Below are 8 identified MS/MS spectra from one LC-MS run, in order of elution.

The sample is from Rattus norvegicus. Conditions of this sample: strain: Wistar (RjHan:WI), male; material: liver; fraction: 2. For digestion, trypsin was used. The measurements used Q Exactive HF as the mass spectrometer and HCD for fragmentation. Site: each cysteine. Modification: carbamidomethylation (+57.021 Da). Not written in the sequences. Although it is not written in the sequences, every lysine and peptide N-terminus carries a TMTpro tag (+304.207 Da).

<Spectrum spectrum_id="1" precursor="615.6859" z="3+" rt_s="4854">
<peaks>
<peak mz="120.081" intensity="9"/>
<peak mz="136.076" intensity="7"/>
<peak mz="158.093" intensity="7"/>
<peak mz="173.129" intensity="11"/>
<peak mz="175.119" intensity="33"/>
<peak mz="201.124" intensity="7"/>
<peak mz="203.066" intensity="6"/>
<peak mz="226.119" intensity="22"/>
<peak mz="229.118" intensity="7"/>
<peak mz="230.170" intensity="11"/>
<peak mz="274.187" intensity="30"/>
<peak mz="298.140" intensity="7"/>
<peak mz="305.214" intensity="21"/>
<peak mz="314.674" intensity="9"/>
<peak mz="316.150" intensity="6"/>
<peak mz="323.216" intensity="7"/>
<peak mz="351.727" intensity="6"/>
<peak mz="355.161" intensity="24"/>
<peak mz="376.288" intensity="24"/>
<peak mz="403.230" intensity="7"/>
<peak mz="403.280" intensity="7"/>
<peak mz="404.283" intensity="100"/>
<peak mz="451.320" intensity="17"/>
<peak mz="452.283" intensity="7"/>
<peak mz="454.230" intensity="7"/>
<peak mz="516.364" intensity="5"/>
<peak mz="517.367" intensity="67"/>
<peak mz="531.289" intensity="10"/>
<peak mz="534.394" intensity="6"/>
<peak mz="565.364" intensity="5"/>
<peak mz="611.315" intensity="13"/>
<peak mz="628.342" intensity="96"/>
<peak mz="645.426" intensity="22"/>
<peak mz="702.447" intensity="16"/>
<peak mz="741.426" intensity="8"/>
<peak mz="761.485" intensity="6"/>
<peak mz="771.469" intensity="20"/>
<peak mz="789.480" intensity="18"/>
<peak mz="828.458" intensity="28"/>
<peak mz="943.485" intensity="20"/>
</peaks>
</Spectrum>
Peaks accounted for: 175.119 -> y1, 274.187 -> y2, 403.230 -> y3, 531.289 -> y4, 628.342 -> y5, 314.674 -> y5 2+, 741.426 -> y6, 828.458 -> y7, 943.485 -> y8, 404.283 -> b1, 517.367 -> b2, 645.426 -> b3, 702.447 -> b4, 789.480 -> b5, 158.093 -> y1-NH3, 611.315 -> y5-NH3, 771.469 -> b5-H2O, 376.288 -> a1, 761.485 -> a5, 173.129 -> internal SL-CO, 201.124 -> internal SL, 203.066 -> internal DS, 226.119 -> internal PQ, 229.118 -> internal LD, 298.140 -> internal SLD-H2O, 316.150 -> internal SLD, 355.161 -> internal PQE, 454.230 -> internal PQEV, 305.214 -> intact tag
Putative peptide: VIQGSLDSLPQEVR (confidence 0.99)
Explained intensity: 88%; Order not shown by the fragments: none

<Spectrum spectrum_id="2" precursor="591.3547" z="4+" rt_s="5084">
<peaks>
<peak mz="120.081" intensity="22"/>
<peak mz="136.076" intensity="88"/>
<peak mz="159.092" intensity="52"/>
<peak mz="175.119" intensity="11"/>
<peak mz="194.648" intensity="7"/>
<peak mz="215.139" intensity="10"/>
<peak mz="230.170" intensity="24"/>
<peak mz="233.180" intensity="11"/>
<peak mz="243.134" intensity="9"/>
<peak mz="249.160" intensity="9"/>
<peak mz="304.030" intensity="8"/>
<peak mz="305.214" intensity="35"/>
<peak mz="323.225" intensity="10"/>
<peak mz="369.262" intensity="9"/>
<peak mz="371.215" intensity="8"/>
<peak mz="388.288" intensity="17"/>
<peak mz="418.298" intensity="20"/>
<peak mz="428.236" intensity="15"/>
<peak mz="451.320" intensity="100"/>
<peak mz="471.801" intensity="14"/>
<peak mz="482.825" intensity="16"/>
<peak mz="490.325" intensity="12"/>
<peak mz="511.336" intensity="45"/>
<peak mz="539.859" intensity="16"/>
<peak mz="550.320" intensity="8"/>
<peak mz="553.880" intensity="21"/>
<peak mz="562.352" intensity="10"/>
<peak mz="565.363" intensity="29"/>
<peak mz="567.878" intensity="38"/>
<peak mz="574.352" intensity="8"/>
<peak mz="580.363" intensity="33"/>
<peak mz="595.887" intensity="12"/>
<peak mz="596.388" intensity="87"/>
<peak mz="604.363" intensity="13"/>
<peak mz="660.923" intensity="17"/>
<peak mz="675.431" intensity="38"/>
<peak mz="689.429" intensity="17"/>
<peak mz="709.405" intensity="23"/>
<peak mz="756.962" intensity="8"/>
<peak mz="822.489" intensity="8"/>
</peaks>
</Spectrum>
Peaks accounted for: 451.320 -> y1, 580.363 -> y2, 709.405 -> y3, 822.489 -> y4, 369.262 -> b1 2+, 482.825 -> b3 2+, 511.336 -> b4 2+, 567.878 -> b5 2+, 596.388 -> b6 2+, 689.429 -> b7 2+, 562.352 -> y2-H2O, 215.139 -> internal LE-CO, 243.134 -> internal LE, 136.076 -> imm Y, 159.092 -> imm W, 305.214 -> intact tag
Putative peptide: KVQGIGWYLEEK (confidence 0.99)
Explained intensity: 62%; Order not shown by the fragments: V2-Q3

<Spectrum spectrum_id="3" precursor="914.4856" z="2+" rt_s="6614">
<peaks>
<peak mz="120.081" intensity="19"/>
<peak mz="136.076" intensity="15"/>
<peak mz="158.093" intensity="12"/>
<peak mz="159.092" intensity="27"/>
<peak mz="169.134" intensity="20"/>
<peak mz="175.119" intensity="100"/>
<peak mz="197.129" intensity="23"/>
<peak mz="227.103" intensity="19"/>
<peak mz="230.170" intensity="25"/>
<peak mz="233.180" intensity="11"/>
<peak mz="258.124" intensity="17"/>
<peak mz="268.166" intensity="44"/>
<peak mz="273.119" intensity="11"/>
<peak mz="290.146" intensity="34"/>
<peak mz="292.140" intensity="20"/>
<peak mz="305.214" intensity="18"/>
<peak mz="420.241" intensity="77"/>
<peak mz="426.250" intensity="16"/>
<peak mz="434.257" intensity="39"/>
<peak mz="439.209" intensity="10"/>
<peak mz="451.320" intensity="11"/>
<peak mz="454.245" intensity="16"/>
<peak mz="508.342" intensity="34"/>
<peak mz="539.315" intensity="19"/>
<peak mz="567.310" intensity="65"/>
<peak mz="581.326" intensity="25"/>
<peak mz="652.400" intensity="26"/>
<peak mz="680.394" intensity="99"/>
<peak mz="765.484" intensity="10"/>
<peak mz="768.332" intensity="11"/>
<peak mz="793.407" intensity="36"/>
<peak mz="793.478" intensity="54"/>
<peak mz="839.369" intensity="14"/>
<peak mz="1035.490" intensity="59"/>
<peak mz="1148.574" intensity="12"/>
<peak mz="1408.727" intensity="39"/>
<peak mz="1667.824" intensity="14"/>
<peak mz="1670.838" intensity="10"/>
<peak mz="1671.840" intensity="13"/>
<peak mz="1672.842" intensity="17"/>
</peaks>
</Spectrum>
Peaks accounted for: 175.119 -> y1, 290.146 -> y2, 768.332 -> y5, 839.369 -> y6, 1035.490 -> y8, 1148.574 -> y9, 1408.727 -> y11, 420.241 -> b1, 567.310 -> b2, 680.394 -> b3, 793.478 -> b4, 158.093 -> y1-NH3, 273.119 -> y2-NH3, 539.315 -> a2, 652.400 -> a3, 765.484 -> a4, 169.134 -> internal PV-CO, 197.129 -> internal PV, 258.124 -> internal AW, 268.166 -> internal PVA, 454.245 -> internal PVAW, 120.081 -> imm F, 136.076 -> imm Y, 159.092 -> imm W, 305.214 -> intact tag
Putative peptide: DFLIPVAWYEDR (confidence 0.99)
Explained intensity: 74%; Order not shown by the fragments: P5-V6, W8-E10

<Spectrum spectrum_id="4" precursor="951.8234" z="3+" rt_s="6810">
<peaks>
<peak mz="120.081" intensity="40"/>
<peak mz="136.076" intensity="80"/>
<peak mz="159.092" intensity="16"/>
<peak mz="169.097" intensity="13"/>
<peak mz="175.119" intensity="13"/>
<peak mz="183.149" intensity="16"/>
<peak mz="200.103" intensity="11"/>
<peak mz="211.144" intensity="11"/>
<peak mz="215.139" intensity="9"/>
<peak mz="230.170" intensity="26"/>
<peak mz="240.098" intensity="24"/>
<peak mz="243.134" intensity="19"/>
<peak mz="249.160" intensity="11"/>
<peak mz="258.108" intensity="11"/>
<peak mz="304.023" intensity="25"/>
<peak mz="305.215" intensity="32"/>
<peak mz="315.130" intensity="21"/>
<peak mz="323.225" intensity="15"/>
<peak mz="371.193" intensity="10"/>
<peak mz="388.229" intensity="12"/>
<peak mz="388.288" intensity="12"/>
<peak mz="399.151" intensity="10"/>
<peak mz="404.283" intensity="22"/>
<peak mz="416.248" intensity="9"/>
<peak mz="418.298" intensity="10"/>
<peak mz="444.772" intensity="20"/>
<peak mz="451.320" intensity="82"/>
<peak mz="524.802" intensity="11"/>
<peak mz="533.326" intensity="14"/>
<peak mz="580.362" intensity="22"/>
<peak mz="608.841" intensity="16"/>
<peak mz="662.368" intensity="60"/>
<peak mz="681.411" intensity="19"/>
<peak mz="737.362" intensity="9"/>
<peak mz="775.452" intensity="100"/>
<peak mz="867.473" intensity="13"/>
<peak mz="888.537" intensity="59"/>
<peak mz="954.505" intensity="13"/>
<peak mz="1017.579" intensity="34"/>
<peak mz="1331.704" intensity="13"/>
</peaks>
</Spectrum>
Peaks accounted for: 451.320 -> y1, 580.362 -> y2, 681.411 -> y3, 867.473 -> y5, 954.505 -> y6, 404.283 -> b1, 533.326 -> b2, 662.368 -> b3, 775.452 -> b4, 888.537 -> b5, 1017.579 -> b6, 1331.704 -> b9, 200.103 -> internal QA, 215.139 -> internal EI-CO, 240.098 -> internal EQ-H2O, 243.134 -> internal EI, 258.108 -> internal EQ, 315.130 -> internal QAD, 371.193 -> internal LEQ, 136.076 -> imm Y, 305.215 -> intact tag
Putative peptide: VEEILEQADYLYESGETEK (confidence 0.99)
Explained intensity: 69%; Order not shown by the fragments: Q7-D9, Y10-E13, G15-E16

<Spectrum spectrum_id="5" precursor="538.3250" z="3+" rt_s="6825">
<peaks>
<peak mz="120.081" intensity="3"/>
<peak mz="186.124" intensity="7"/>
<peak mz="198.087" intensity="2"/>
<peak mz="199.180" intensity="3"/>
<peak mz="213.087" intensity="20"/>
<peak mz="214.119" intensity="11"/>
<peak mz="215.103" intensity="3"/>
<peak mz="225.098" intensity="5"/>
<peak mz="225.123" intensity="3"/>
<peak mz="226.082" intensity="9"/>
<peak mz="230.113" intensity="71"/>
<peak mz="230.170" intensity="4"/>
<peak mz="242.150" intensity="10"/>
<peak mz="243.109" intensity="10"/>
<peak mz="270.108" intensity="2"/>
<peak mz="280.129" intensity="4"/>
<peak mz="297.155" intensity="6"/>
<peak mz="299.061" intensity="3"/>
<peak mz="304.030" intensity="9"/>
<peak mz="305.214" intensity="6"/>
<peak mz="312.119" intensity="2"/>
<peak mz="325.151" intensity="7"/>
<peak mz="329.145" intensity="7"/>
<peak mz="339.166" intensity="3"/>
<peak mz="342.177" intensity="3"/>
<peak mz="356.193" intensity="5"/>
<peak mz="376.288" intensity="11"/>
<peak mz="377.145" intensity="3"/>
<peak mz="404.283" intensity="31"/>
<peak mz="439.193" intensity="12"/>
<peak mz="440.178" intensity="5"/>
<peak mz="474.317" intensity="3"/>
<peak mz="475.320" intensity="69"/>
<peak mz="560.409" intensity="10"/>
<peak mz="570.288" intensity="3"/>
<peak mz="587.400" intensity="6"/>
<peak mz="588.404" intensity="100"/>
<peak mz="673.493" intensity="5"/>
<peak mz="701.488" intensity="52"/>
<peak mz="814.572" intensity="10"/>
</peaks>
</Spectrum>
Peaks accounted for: 230.113 -> y2, 404.283 -> b1, 475.320 -> b2, 588.404 -> b3, 701.488 -> b4, 814.572 -> b5, 213.087 -> y2-NH3, 376.288 -> a1, 560.409 -> a3, 673.493 -> a4, 186.124 -> internal NV-CO, 214.119 -> internal NV, 215.103 -> internal VD, 242.150 -> internal LQ, 243.109 -> internal QN, 329.145 -> internal NVD, 342.177 -> internal QNV, 356.193 -> internal LQN, 305.214 -> intact tag
Putative peptide: VALILQNVDLPN (confidence 0.99)
Explained intensity: 82%; Order not shown by the fragments: Q6-L10, P11-N12

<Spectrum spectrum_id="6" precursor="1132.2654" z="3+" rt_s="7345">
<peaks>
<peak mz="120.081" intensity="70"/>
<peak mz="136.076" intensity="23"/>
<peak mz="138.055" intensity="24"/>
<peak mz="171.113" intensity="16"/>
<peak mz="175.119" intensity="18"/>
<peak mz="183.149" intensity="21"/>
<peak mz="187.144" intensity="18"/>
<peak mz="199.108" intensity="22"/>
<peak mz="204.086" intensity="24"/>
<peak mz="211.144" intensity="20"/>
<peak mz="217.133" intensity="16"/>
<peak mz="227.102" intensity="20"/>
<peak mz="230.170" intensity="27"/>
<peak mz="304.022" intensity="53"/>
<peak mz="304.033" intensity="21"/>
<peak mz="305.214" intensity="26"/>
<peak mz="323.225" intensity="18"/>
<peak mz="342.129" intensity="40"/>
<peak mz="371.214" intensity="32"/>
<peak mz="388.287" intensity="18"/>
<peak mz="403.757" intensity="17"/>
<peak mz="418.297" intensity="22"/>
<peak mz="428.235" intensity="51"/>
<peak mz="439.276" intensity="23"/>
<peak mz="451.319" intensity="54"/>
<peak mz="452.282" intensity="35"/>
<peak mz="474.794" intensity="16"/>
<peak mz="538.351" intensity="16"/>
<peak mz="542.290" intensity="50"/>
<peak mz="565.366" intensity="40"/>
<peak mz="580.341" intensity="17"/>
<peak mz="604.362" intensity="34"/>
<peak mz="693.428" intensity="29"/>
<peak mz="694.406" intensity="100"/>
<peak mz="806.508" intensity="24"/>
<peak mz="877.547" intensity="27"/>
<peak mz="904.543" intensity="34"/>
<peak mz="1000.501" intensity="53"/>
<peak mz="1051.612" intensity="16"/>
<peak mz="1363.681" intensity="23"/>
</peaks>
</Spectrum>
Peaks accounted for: 175.119 -> y1, 1000.501 -> y8, 1363.681 -> y11, 452.282 -> b1, 565.366 -> b2, 694.406 -> b3, 904.543 -> b5, 1051.612 -> b6, 342.129 -> internal PED, 120.081 -> imm F, 136.076 -> imm Y, 305.214 -> intact tag
Putative peptide: FLEPIFQPTPEDVTISYLPLAHMFER (confidence 0.90)
Explained intensity: 40%; Order not shown by the fragments: P4-I5, Q7-I15, S16-L18, P19-E25

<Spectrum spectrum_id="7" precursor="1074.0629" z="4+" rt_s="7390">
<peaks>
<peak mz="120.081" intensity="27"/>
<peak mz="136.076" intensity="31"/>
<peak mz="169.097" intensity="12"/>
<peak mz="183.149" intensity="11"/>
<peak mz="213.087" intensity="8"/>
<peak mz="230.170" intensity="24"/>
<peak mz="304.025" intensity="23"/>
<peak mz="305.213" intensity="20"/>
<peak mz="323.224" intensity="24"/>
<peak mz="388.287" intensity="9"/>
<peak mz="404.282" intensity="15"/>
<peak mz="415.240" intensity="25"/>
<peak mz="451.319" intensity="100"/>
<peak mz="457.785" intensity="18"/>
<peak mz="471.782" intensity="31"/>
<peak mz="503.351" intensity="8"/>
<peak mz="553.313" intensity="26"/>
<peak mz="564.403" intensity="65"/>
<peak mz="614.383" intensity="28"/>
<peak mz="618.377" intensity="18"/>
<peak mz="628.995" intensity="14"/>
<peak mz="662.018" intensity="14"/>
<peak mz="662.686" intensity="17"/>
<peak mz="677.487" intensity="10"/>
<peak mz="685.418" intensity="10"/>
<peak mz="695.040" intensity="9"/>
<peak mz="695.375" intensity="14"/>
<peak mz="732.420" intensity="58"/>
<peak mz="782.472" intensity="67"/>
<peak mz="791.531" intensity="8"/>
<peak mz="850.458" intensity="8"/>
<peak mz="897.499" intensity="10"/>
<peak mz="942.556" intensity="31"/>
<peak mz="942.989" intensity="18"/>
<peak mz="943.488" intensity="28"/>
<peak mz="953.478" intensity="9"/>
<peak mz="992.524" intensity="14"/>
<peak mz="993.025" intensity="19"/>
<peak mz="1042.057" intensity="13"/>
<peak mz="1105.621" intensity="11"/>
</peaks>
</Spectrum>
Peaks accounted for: 451.319 -> y1, 564.403 -> y2, 677.487 -> y3, 791.531 -> y4, 404.282 -> b1, 503.351 -> b2, 618.377 -> b3, 732.420 -> b4, 942.556 -> b6, 1105.621 -> b7, 136.076 -> imm Y, 305.213 -> intact tag
Putative peptide: VVDNPIYLSDMGAALTGAESHELQDVLEETNILK (confidence 0.90)
Explained intensity: 42%; Order not shown by the fragments: P5-I6, L8-T30

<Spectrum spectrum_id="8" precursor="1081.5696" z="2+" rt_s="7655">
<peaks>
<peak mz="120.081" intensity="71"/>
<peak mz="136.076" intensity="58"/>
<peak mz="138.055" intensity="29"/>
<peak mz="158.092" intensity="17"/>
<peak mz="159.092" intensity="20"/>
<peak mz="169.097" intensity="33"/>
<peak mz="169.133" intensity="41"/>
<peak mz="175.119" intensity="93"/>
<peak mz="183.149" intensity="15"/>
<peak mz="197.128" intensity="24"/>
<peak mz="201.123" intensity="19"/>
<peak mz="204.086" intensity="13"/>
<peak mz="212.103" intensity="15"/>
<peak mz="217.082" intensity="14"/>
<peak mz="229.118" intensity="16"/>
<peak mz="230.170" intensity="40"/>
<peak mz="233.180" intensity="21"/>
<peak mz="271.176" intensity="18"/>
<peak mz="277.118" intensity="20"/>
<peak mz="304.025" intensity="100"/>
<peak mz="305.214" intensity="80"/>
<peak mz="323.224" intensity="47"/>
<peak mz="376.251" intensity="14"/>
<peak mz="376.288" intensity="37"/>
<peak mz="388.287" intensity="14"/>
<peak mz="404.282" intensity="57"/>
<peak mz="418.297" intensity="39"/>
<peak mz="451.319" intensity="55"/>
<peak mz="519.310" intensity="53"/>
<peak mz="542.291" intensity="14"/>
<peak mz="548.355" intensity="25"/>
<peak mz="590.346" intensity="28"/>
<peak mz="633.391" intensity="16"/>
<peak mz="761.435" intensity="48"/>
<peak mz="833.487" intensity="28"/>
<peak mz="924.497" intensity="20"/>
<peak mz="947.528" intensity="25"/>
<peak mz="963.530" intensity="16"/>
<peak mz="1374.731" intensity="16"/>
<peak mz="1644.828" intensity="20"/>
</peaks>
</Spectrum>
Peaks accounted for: 175.119 -> y1, 548.355 -> y4, 833.487 -> y7, 404.282 -> b1, 519.310 -> b2, 761.435 -> b4, 924.497 -> b5, 158.092 -> y1-NH3, 271.176 -> y2-NH3, 376.288 -> a1, 120.081 -> imm F, 136.076 -> imm Y, 305.214 -> intact tag
Putative peptide: VDLEYFEEGVEFLLR (confidence 0.99)
Explained intensity: 46%; Order not shown by the fragments: L3-E4, F6-E8, G9-E11, F12-L14